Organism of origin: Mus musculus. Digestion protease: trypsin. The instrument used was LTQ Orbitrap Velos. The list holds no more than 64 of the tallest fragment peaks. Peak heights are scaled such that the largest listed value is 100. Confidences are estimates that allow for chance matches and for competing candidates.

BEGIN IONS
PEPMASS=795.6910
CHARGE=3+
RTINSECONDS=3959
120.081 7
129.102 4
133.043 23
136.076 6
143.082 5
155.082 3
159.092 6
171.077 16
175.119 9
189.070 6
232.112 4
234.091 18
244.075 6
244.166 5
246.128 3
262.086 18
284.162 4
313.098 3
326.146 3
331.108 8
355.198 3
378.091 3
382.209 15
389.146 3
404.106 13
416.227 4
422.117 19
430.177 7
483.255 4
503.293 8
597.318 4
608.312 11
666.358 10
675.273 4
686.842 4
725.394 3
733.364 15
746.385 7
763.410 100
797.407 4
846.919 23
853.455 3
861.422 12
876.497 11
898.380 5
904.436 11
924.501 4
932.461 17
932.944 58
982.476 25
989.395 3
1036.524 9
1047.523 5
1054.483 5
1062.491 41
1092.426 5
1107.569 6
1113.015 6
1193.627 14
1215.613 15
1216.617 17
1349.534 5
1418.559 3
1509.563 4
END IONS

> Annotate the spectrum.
[(175.119, "y1 +R"), (503.293, "y4 +SQL"), (666.358, "y5 +Y"), (763.410, "y6 +P"), (382.209, "y6++"), (876.497, "y7 +I"), (1036.524, "y8 +C(+57.02)"), (1107.569, "y9 +A"), (846.919, "y14++"), (904.436, "y15++ +N(+0.98)"), (932.944, "y16++ +G"), (982.476, "y17++ +V"), (1062.491, "y18++ +C(+57.02)"), (1113.015, "y19++ +T"), (262.086, "b2 +C(+57.02)T"), (422.117, "b3 +C(+57.02)"), (1092.426, "b10"), (1349.534, "b12 +WA"), (675.273, "b12++"), (1509.563, "b13 +C(+57.02)"), (746.385, "y6-NH3"), (244.075, "b2-H2O"), (404.106, "b3-H2O"), (133.043, "a1"), (234.091, "a2"), (136.076, "imm Y"), (159.092, "imm W")]

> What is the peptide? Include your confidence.
C(+57.02)TC(+57.02)VGN(+0.98)GRGEWAC(+57.02)IPYSQLR
Estimated probability: 0.99
Also possible: none in contention

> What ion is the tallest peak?
The signal at m/z 763.410 is annotated y6: the last 6 residues (PYSQLR), charge 1+.